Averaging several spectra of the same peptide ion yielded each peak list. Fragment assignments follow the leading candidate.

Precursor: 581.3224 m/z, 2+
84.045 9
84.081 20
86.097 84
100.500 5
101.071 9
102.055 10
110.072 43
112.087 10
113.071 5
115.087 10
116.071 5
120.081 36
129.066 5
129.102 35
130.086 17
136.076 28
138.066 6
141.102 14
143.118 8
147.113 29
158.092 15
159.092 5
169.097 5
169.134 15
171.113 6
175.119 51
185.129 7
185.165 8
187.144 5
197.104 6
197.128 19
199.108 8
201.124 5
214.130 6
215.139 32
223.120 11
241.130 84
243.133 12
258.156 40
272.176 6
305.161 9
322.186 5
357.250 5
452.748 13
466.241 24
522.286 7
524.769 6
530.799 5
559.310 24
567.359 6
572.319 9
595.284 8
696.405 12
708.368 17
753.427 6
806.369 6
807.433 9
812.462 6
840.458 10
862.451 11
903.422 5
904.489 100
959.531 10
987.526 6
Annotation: {"175.12": "y1 +R", "322.19": "y2 +F", "466.24": "y4 +GS", "595.28": "y5 +E", "708.37": "y6 +L", "807.43": "y7 +V", "904.49": "y8 +P", "452.75": "y8(2+)", "530.80": "y9(2+) +R", "258.16": "b2 +TR", "567.36": "b5 +PVL", "696.41": "b6 +E", "753.43": "b7 +G", "840.46": "b8 +S", "987.53": "b9 +F", "158.09": "y1-17", "305.16": "y2-17", "522.29": "y9-17(2+)", "241.13": "b2-17", "812.46": "a8", "959.53": "a9", "572.32": "precursor-18(2+)", "169.13": "int. PV-28", "197.13": "int. PV", "215.14": "int. LE-28", "243.13": "int. LE", "84.05": "immonium E-18", "86.10": "immonium L/I", "102.06": "immonium E", "112.09": "immonium R-17", "120.08": "immonium F"}
Proposed sequence: TRPVLEGSFR (secure)
Modifications: none | Chemical formula: C51H84N16O15 | Calculated monoisotopic mass: 1160.6302 Da | Explained intensity: 64% | Protein: Oligopeptide transport ATP-binding protein OppF (oppF, P77737)

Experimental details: Biological source: Escherichia coli. Fragmentation method: HCD.